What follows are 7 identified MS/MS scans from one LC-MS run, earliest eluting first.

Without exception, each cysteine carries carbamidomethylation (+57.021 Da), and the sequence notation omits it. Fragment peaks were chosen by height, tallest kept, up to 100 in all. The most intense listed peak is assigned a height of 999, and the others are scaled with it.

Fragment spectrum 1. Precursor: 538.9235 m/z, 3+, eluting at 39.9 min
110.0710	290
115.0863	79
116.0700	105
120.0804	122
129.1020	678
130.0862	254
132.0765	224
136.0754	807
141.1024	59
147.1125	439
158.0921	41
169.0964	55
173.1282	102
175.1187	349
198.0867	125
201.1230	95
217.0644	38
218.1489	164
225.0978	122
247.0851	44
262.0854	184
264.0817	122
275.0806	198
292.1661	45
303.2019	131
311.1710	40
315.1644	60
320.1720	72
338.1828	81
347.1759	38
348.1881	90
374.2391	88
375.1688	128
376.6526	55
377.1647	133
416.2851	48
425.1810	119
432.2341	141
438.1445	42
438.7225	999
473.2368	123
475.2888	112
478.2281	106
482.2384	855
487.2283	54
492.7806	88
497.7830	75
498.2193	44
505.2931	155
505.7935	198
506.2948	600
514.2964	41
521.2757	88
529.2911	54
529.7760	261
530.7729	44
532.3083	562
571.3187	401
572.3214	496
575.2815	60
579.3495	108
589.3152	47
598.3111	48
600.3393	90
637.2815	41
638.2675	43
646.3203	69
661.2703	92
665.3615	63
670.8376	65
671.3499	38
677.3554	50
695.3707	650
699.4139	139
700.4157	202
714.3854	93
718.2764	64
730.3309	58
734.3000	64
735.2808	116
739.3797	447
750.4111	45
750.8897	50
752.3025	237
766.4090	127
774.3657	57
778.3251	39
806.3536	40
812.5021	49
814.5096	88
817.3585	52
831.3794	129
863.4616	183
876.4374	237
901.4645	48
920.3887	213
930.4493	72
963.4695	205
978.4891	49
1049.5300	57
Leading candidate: NCYKADPAYGTGVAK, confident
Formula: C70H107N19O23S | Precursor mass error: -1.3 ppm
Labelled peaks: 136.0754 is Y immonium, 129.1020 is y1-H2O, 695.3707 is y7, 532.3083 is y6, 147.1125 is y1, 130.0862 is y1-NH3, 752.3025 is b6, 920.3887 is b8, 275.0806 is b2, 863.4616 is y9, 218.1489 is y2, 432.2341 is y9 2+, 766.4090 is y8, 425.1810 is b7 2+, 735.2808 is b6-NH3, 475.2888 is y5, 478.2281 is YKAD internal, 201.1230 is y2-NH3, 348.1881 is y7 2+, 374.2391 is y4, 315.1644 is KAD internal, 1049.5300 is y11, 376.6526 is b6 2+, 677.3554 is y7-H2O, 978.4891 is y10, 589.3152 is y12 2+, 247.0851 is a2, 438.1445 is b3, 514.2964 is y6-H2O, 637.2815 is b5
Another precursor seems to contribute: ISHCYIGVK [z=2] - 303.2019 is y3, 338.1828 is b3, 416.2851 is y4, 579.3495 is y5, 739.3797 is y6, 831.3794 is b7, 876.4374 is y7, 930.4493 is b8, 963.4695 is y8

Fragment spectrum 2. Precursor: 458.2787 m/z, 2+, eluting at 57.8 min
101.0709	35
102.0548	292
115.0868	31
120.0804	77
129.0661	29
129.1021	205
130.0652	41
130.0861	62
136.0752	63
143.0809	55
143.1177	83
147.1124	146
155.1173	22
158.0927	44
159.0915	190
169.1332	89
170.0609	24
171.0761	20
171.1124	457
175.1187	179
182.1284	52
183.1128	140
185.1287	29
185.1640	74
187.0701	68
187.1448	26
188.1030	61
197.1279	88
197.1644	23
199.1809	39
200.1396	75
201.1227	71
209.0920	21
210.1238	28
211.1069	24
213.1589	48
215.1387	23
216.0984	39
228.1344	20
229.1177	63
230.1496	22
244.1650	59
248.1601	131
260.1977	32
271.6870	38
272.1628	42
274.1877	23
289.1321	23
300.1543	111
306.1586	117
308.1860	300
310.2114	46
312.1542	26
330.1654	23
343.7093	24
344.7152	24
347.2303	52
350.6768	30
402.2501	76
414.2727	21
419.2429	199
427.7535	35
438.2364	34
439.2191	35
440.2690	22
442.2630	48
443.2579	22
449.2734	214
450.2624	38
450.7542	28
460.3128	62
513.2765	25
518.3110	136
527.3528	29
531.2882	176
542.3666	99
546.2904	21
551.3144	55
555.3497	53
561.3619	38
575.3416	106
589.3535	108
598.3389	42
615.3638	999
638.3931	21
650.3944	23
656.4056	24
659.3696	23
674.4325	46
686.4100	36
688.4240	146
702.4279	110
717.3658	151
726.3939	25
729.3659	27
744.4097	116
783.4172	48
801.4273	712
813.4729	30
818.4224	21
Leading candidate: QVLDIVTK, confident
Formula: C41H74N10O13 | Precursor mass error: -0.9 ppm
Labelled peaks: 449.2734 is parent-H2O 2+, 129.1021 is y1-H2O, 147.1124 is y1, 688.4240 is y6, 248.1601 is y2, 575.3416 is y5, 200.1396 is a2, 130.0861 is y1-NH3, 460.3128 is y4, 551.3144 is b5-H2O, 347.2303 is y3, 439.2191 is b4-NH3, 101.0709 is a1, 438.2364 is b4-H2O, 210.1238 is b2-H2O, 344.7152 is y6 2+, 211.1069 is b2-NH3, 230.1496 is y2-H2O, 228.1344 is b2
Another precursor seems to contribute: IGEPVLMR [z=2] - 171.1124 is b2, 175.1187 is y1, 300.1543 is b3, 306.1586 is y2, 419.2429 is y3, 518.3110 is y4, 615.3638 is y5, 744.4097 is y6, 801.4273 is y7

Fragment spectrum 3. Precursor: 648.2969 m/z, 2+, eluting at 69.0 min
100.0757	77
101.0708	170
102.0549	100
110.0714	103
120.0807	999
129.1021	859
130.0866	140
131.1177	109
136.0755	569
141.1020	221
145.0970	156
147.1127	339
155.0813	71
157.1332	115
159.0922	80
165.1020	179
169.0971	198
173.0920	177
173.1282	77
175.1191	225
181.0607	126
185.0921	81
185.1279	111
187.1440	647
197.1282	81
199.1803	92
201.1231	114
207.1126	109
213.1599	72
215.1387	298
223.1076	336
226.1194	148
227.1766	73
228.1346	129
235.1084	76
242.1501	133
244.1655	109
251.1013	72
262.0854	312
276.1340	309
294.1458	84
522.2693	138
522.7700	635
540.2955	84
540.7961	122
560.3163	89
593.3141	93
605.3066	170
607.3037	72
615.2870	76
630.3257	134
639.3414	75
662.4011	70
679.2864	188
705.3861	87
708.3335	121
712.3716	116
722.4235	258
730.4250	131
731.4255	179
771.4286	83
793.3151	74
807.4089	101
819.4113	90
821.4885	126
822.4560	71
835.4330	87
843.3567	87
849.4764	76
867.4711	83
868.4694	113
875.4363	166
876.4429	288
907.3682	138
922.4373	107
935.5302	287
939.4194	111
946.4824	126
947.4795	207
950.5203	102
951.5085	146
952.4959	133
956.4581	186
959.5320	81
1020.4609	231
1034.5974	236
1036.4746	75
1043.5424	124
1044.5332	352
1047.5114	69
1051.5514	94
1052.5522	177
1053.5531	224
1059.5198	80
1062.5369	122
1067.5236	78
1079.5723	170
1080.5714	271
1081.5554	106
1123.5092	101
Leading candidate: ATSNDVDWLM(ox)K, probable
Formula: C55H86N14O20S | Precursor mass error: -5.5 ppm
Labelled peaks: 129.1021 is y1-H2O, 147.1127 is y1, 173.0920 is b2, 145.0970 is a2, 130.0866 is y1-NH3, 708.3335 is y5, 922.4373 is y7, 1123.5092 is y9, 807.4089 is y6, 593.3141 is y4, 294.1458 is y2, 159.0922 is W immonium, 1036.4746 is y8, 155.0813 is b2-H2O

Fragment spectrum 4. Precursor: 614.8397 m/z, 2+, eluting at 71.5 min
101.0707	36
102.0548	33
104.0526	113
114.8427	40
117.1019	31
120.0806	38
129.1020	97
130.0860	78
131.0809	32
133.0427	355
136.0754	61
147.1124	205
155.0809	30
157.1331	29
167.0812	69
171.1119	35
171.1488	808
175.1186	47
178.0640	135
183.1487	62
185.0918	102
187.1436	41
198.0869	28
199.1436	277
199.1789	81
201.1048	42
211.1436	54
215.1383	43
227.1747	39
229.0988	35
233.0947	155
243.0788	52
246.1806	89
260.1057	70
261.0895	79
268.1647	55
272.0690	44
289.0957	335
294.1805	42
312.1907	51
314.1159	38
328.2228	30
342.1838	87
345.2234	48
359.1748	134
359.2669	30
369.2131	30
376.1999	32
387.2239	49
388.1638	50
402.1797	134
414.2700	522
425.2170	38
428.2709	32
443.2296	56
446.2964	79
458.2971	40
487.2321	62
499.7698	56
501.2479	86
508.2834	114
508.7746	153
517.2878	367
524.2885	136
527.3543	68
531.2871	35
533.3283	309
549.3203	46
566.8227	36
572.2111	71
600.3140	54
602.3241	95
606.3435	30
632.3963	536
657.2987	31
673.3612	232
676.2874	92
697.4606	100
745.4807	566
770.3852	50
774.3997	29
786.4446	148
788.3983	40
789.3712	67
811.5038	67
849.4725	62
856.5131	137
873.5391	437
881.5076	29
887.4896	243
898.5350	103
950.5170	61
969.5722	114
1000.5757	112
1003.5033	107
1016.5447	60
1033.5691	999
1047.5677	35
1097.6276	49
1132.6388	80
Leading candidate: MPLTIAAADAVR, probable
Formula: C53H93N15O16S | Precursor mass error: +0.2 ppm
Labelled peaks: 887.4896 is y9, 673.3612 is y7, 786.4446 is y8, 104.0526 is M immonium, 1000.5757 is y10, 602.3241 is y6, 342.1838 is b3, 443.2296 is b4, 1097.6276 is y11, 345.2234 is y3, 175.1186 is y1, 549.3203 is y11 2+, 201.1048 is a2, 425.2170 is b4-H2O, 531.2871 is y5, 229.0988 is b2
Another precursor seems to contribute: EMASNGLIPGIK [z=2] - 147.1124 is y1, 261.0895 is b2, 414.2700 is y4, 527.3543 is y5, 697.4606 is y7, 811.5038 is y8, 898.5350 is y9, 969.5722 is y10

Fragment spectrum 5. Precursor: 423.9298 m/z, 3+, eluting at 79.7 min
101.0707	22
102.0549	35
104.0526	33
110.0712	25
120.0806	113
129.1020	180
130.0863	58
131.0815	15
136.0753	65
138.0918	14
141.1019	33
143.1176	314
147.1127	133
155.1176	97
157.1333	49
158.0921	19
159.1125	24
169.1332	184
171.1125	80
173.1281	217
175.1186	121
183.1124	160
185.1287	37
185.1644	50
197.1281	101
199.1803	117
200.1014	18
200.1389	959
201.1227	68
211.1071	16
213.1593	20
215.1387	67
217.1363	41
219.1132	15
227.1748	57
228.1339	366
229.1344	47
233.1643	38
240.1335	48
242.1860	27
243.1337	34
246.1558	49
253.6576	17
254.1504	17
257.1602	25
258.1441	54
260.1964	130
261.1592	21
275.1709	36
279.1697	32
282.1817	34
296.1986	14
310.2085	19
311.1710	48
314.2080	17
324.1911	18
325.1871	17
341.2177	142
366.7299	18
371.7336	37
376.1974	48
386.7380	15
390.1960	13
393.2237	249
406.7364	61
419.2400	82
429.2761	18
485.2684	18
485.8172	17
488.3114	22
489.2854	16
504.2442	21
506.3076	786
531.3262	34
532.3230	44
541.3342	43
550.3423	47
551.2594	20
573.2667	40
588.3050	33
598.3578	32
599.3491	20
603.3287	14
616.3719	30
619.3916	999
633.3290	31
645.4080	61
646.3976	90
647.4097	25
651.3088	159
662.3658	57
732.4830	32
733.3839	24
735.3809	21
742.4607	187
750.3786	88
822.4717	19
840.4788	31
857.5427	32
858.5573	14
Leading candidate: GLEILKQLDIK, probable
Formula: C58H104N14O17 | Precursor mass error: -2.2 ppm
Labelled peaks: 143.1176 is a2, 129.1020 is y1-H2O, 147.1127 is y1, 260.1964 is y2, 171.1125 is b2, 130.0863 is y1-NH3, 550.3423 is y9 2+, 541.3342 is y9-H2O 2+, 102.0549 is E immonium, 598.3578 is y5-H2O, 857.5427 is y7, 616.3719 is y5, 242.1860 is y2-H2O, 101.0707 is Q immonium, 488.3114 is y4, 429.2761 is y7 2+, 485.8172 is y8 2+
Another precursor seems to contribute: NLILFAR [z=2] - 175.1186 is y1, 228.1339 is b2, 246.1558 is y2, 341.2177 is b3, 393.2237 is y3, 506.3076 is y4, 619.3916 is y5

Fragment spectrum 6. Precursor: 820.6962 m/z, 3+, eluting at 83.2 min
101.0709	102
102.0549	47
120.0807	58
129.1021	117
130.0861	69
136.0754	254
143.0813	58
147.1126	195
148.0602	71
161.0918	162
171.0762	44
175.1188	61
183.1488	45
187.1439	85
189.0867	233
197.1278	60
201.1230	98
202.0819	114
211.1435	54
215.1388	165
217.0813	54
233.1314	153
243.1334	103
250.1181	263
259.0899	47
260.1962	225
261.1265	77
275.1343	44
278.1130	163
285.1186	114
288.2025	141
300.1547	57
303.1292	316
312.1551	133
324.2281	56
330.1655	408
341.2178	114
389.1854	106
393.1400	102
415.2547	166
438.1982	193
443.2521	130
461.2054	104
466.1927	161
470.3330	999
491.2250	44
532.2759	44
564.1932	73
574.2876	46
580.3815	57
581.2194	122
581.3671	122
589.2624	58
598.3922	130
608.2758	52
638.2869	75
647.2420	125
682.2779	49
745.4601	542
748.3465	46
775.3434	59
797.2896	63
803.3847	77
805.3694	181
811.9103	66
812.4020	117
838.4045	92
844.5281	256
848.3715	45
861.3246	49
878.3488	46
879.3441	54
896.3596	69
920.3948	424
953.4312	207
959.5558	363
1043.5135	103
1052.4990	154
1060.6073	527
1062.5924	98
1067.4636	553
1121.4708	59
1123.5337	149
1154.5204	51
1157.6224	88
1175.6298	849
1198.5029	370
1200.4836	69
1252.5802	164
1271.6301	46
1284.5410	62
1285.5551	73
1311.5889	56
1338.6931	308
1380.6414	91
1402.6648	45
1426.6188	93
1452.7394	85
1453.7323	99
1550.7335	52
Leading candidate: LEEFDDVQTVYTNMKPEGSEE, probable
Formula: C105H158N24O42S | Precursor mass error: -0.7 ppm
Labelled peaks: 136.0754 is Y immonium, 215.1388 is a2, 647.2420 is y6, 243.1334 is b2, 101.0709 is Q immonium, 1285.5551 is y11 M+1, 148.0602 is y1, 1284.5410 is y11, 1121.4708 is y10, 775.3434 is y7, 120.0807 is F immonium, 102.0549 is E immonium, 259.0899 is y2-H2O, 848.3715 is b7
Another precursor seems to contribute: TSNYDTDVFQPIIK [z=2] - 147.1126 is y1, 189.0867 is b2, 260.1962 is y2, 303.1292 is b3, 466.1927 is b4, 470.3330 is y4, 581.2194 is b5, 598.3922 is y5, 745.4601 is y6, 797.2896 is b7, 844.5281 is y7, 896.3596 is b8, 959.5558 is y8, 1060.6073 is y9, 1175.6298 is y10, 1338.6931 is y11, 1452.7394 is y12

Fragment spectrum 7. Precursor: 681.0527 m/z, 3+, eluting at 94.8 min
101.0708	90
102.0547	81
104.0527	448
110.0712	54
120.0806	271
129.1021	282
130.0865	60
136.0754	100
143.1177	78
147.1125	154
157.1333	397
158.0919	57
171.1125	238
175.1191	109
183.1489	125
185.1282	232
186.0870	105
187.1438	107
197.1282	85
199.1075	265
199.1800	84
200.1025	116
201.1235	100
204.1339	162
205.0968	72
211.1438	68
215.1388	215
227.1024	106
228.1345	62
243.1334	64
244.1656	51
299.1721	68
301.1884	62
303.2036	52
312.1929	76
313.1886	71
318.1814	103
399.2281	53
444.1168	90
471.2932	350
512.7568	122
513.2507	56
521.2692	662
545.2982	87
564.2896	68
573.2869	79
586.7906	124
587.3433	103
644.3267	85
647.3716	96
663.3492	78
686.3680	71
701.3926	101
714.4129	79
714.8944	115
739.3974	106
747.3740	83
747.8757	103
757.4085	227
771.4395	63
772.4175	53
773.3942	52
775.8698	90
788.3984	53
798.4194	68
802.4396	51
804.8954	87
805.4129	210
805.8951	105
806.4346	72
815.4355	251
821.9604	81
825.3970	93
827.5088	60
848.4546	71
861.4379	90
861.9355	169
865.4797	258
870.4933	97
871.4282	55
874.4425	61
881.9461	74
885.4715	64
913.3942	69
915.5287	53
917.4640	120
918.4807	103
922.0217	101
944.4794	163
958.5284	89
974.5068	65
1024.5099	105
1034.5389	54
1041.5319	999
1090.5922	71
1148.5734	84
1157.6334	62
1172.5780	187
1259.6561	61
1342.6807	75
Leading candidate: TPISTISLAAQMLKDPAVGK, confident
Formula: C90H157N23O28S | Precursor mass error: +3.6 ppm
Labelled peaks: 104.0527 is M immonium, 471.2932 is y5, 129.1021 is y1-H2O, 199.1075 is b2, 865.4797 is y17 2+, 171.1125 is a2, 204.1339 is y2, 147.1125 is y1, 714.8944 is y14 2+, 922.0217 is y18 2+, 647.3716 is y19 3+, 101.0708 is Q immonium, 958.5284 is y9, 821.9604 is y16 2+, 714.4129 is y7, 312.1929 is b3, 771.4395 is y15 2+, 228.1345 is AVG internal, 1157.6334 is y11, 130.0865 is y1-NH3, 399.2281 is b4, 303.2036 is y3
Another precursor seems to contribute: AIIDSSLGIMPENNGEIIR [z=3] - 175.1191 is y1, 185.1282 is b2, 701.3926 is y6, 757.4085 is b8, 815.4355 is y7, 870.4933 is b9, 944.4794 is y8, 1041.5319 is y9, 1172.5780 is y10, 1342.6807 is y12

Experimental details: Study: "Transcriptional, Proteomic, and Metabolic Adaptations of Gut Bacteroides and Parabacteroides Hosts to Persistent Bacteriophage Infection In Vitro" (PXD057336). The digest was prepared with trypsin. These are HCD spectra acquired on Orbitrap Exploris 480.